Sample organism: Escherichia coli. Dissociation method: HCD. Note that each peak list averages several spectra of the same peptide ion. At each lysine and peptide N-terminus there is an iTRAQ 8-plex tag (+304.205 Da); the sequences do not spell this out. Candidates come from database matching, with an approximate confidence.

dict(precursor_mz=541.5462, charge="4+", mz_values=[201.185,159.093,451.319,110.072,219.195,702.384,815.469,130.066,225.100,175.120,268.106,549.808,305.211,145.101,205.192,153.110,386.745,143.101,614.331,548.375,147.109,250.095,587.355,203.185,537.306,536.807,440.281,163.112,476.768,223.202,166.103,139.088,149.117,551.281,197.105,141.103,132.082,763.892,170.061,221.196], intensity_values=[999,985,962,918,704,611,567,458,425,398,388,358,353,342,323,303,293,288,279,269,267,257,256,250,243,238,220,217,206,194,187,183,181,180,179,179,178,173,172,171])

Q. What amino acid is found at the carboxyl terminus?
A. Lysine, symbol K.

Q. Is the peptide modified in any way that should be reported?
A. Yes, it is modified: deamidation on N2.

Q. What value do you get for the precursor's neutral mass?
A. 2162.156 Da, from (m/z − 1.00728) × 4.

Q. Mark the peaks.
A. 451.319 [y1 +K], 551.281 [b2 +MN(deam)], 549.808 [b4++ +KD], 614.331 [b5++ +E], 763.892 [b9++], 159.093 [W immonium], 305.211 [whole tag]

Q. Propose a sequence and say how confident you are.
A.
* MN(deam)KDEAGGNWK - 99%